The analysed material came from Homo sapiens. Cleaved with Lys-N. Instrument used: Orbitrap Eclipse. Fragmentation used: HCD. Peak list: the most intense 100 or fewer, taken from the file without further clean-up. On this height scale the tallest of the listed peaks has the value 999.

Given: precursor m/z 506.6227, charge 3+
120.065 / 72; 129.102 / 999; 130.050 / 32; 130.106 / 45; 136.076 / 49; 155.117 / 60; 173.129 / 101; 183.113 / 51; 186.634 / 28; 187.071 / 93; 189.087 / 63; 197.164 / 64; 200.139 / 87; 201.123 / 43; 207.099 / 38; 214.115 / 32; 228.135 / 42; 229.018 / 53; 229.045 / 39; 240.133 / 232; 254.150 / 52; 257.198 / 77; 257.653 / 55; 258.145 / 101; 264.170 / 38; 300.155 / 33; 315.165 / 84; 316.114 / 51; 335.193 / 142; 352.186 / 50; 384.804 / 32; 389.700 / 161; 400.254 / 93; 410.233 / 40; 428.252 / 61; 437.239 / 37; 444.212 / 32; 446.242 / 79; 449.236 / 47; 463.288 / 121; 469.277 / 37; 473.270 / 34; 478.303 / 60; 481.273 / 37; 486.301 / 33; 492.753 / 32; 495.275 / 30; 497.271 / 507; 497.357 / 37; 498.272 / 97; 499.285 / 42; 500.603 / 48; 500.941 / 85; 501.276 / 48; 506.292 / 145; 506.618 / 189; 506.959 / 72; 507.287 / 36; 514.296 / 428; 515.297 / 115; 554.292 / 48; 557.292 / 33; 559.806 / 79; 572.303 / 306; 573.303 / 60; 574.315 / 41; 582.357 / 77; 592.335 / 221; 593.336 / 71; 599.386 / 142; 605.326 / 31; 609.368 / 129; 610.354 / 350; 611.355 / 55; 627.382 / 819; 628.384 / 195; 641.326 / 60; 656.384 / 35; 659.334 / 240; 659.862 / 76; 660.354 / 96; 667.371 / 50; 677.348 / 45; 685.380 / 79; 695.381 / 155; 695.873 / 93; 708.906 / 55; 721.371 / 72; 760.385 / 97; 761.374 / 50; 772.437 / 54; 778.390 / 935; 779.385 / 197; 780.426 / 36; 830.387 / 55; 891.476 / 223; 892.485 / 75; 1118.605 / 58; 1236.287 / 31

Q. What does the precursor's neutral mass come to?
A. 1516.846 Da, calculated as (m/z − 1.00728) × 3.

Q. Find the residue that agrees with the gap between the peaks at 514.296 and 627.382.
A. A residue mass of 113.084, that of leucine or isoleucine (L/I), matches the observed gap of 113.086.

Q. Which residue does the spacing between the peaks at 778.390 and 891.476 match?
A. Difference 113.086, in line with leucine or isoleucine (L/I) (residue mass 113.084).

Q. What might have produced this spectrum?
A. {"KATVNLLGEEKKST": "99%"}

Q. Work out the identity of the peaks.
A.
120.065 y1
207.099 y2
335.193 y3
463.288 y4
592.335 y5
721.371 y6
778.390 y7
389.700 y7²⁺
891.476 y8
446.242 y8²⁺
1118.605 y10
559.806 y10²⁺
659.862 y12²⁺
695.381 y13²⁺
200.139 b2
400.254 b4
514.296 b5
257.653 b5²⁺
627.382 b6
656.384 b12²⁺
189.087 y2-H2O
574.315 y5-H2O
352.186 y6-H2O²⁺
760.385 y7-H2O
761.374 y7-NH3
437.239 y8-H2O²⁺
183.113 b2-NH3
497.271 b5-NH3
609.368 b6-H2O
610.354 b6-NH3
486.301 a5
599.386 a6
500.941 prec-NH3³⁺
506.618 prec³⁺
173.129 int TV-CO
187.071 int GE
201.123 int TV
228.135 int NL
240.133 int EK-H2O
257.198 int KK
258.145 int EK
300.155 int LGE
315.165 int TVN
316.114 int GEE
428.252 int TVNL
473.270 int EKKS
498.272 b5-NH3 isotope
501.276 prec-NH3³⁺ isotope
515.297 b5 isotope
593.336 y5 isotope
611.355 b6-NH3 isotope
628.384 b6 isotope
892.485 y8 isotope

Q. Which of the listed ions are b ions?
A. b2, b4, b5, b6 and b12.

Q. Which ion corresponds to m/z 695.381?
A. For m/z 695.381, the assignment is y13²⁺: the last 13 residues (ATVNLLGEEKKST), charge 2+.

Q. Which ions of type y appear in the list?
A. y1, y2, y3, y4, y5, y6, y7, y8, y10, y12 and y13.